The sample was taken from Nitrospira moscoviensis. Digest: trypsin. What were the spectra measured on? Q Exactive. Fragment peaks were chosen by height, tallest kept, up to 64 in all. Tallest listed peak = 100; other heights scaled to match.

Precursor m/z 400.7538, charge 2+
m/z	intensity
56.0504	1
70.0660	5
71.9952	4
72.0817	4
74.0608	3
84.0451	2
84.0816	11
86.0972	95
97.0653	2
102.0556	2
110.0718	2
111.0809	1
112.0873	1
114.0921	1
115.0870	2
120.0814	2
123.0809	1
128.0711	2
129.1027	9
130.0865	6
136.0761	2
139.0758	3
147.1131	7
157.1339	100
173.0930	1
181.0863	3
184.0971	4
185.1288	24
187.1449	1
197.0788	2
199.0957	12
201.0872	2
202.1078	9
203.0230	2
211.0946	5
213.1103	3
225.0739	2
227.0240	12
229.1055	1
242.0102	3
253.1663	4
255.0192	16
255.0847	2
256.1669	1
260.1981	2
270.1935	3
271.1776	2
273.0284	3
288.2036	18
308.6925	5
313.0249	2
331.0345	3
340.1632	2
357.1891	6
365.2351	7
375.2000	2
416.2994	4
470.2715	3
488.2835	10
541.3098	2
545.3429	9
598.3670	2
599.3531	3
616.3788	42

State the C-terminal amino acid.
Lysine, symbol K.

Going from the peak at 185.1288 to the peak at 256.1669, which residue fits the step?
Difference 71.0381, in line with alanine (A) (residue mass 71.0371).

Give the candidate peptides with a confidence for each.
1. ALAERIK (99%)

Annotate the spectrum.
84.0451 (E-H2O immonium), 84.0816 (K-NH3 immonium), 86.0972 (L/I immonium), 102.0556 (E immonium), 112.0873 (R-NH3 immonium), 129.1027 (y1-H2O), 130.0865 (y1-NH3), 147.1131 (y1), 157.1339 (a2), 173.0930 (internal AE-CO), 185.1288 (b2), 201.0872 (internal AE), 256.1669 (b3), 260.1981 (y2), 270.1935 (internal RI), 308.6925 (y5²⁺), 357.1891 (internal AER), 365.2351 (y6²⁺), 416.2994 (y3), 470.2715 (internal LAER), 541.3098 (b5), 545.3429 (y4), 598.3670 (y5-H2O), 599.3531 (y5-NH3), 616.3788 (y5)

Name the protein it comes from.
Putative Monoheme cytochrome c (NITMOv2_0733, A0A0K2G8I5), residues 128 to 134.